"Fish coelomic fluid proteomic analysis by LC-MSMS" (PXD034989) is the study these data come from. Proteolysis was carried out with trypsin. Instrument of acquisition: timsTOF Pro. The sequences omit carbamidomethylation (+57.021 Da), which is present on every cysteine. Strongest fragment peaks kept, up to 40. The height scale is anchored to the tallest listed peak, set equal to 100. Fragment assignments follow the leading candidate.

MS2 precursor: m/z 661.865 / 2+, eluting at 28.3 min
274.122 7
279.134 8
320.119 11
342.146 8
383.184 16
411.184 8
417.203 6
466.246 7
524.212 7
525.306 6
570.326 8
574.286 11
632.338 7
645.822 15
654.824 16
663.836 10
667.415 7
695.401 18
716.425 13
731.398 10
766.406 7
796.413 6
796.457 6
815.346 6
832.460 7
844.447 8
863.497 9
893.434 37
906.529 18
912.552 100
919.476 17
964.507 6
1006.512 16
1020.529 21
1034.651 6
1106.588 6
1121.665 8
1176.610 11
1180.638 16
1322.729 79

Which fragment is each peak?
b3 at 274.122 | a4 at 383.184 | b4 at 411.184 | y10²⁺ at 525.306 | y7 at 716.425 | b9 at 893.434 | y9 at 912.552 | b10 at 1006.512 | b12 at 1176.610 | y11 at 1180.638 | precursor at 1322.729

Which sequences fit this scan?
AAMHPVTANLVAK
Probability correct: 99%